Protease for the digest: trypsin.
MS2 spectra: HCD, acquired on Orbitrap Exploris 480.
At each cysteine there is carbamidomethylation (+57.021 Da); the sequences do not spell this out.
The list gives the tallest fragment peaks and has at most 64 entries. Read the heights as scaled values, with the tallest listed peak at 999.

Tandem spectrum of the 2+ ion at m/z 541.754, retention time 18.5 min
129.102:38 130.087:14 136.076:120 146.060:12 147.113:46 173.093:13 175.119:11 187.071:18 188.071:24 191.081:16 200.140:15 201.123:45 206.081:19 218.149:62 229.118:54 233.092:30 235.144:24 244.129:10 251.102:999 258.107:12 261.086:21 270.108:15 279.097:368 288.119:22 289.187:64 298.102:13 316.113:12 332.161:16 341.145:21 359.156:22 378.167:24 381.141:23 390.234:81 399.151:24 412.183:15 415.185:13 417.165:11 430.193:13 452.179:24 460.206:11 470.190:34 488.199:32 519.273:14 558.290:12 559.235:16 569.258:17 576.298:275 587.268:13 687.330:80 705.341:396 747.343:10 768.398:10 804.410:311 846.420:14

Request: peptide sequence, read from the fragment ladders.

Precursor (2+) at m/z 541.754: neutral mass 1081.493 Da.

Take water plus a proton (19.018) as the start and read the y series from the C-terminus:
y1 147.113: +128.095 = K
y2 218.149: +71.036 = A
y3 289.187: +71.038 = A
y4 390.234: +101.047 = T
y5 519.273: +129.039 = E
y6 576.298: +57.025 = G
y7 705.341: +129.043 = E
y8 804.410: +99.069 = V
Last y ion to whole peptide (MH+): 278.09 = a gap consistent with D + Y, or F + M, or M + M(+15.99)

b-ion series, N-terminus onward, starting at 1.007 (a proton):
b2 279.097: +278.090 = a gap consistent with D + Y, or F + M, or M + M(+15.99)
b3 378.167: +99.070 = V

Result: {278.090}VEGETAAK, incomplete where a mass is shown.

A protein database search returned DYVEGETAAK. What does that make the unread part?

DY weighs 278.090, for the gap of 278.090.
Calculated mass 1081.493 Da; observed 1081.493 Da.

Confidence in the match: secure, 99%
Matched peaks: y1-H2O at 129.102, y1-NH3 at 130.087, imm Y at 136.076, y1 at 147.113, int(TA) at 173.093, int(EG) at 187.071, y2-H2O at 200.140, y2-NH3 at 201.123, y2 at 218.149, int(VE) at 229.118, int(TAA) at 244.129, a2 at 251.102, b2-H2O at 261.086, int(GET-H2O) at 270.108, b2 at 279.097, int(GET) at 288.119, y3 at 289.187, int(EGE-H2O) at 298.102, int(EGE) at 316.113, int(GETA) at 359.156, b3 at 378.167, y4 at 390.234, int(VEGE) at 415.185, y5 at 519.273, y6-H2O at 558.290, y6 at 576.298, y7-H2O at 687.330, y7 at 705.341, y8 at 804.410